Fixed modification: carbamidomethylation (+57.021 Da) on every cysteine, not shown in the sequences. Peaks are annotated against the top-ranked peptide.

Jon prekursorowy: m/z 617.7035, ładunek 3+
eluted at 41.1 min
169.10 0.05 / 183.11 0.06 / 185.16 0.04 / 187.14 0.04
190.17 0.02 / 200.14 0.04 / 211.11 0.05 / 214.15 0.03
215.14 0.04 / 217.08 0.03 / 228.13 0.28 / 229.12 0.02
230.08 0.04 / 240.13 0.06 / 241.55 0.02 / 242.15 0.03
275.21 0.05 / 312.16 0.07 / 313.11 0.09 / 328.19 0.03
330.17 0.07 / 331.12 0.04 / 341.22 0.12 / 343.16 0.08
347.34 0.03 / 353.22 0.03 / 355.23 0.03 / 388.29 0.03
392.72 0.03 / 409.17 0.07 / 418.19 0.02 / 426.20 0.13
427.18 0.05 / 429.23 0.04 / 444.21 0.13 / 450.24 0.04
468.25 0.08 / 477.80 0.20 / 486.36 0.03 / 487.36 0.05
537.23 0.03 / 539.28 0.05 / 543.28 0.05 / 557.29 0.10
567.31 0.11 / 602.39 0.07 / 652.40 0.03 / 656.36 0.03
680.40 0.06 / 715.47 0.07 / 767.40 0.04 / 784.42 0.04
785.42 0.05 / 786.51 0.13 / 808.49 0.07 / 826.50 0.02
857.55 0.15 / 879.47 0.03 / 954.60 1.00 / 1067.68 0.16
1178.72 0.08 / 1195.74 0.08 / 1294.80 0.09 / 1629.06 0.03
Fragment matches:
m/z 275.21: y2 +KK
m/z 388.29: y3 +L
m/z 487.36: y4 +V
m/z 602.39: y5 +D
m/z 715.47: y6 +I
m/z 786.51: y7 +A
m/z 857.55: y8 +A
m/z 954.60: y9 +P
m/z 477.80: y9^2
m/z 1067.68: y10 +L
m/z 1195.74: y11 +Q
m/z 1294.80: y12 +V
m/z 228.13: b2 +IN
m/z 343.16: b3 +D
m/z 444.21: b4 +T
m/z 557.29: b5 +I
m/z 656.36: b6 +V
m/z 784.42: b7 +Q
m/z 1178.72: y11-NH3
m/z 211.11: b2-NH3
m/z 426.20: b4-H2O
m/z 427.18: b4-NH3
m/z 539.28: b5-H2O
m/z 767.40: b7-NH3
m/z 200.14: a2
m/z 169.10: int(PA)
m/z 187.14: int(TI-CO)
m/z 214.15: int(QL-CO)
m/z 215.14: int(TI)
m/z 217.08: int(DT)
m/z 229.12: int(ID)
m/z 230.08: int(ND)
m/z 240.13: int(PAA)
m/z 242.15: int(QL)
m/z 312.16: int(DTI-H2O)
m/z 313.11: int(NDT-H2O)
m/z 328.19: int(IDV)
m/z 330.17: int(DTI)
m/z 331.12: int(NDT)
m/z 341.22: int(IVQ)
m/z 353.22: int(LPAA)
m/z 429.23: int(DTIV)
m/z 468.25: int(PAAID)
m/z 567.31: int(PAAIDV)
Suggested sequence: INDTIVQLPAAIDVLKK
Match confidence: 0.99
PTMs: none
Molecular formula: C84H147N21O25
Error: +0.5 ppm
Cleavages seen: 14 of 16
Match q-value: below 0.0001
Taxon: Flavobacterium johnsoniae
Observed mass: 1850.089 Da
Stretches of unproven order: I1-N2

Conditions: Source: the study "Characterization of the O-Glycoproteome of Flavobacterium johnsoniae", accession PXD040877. The sample comes from Flavobacterium johnsoniae UW101. Experimental condition: strain: UW101; extract: SDS-PAGE gel bands, trypsin digest. The peptides result from digestion with trypsin. Acquisition instrument: Orbitrap Fusion Lumos.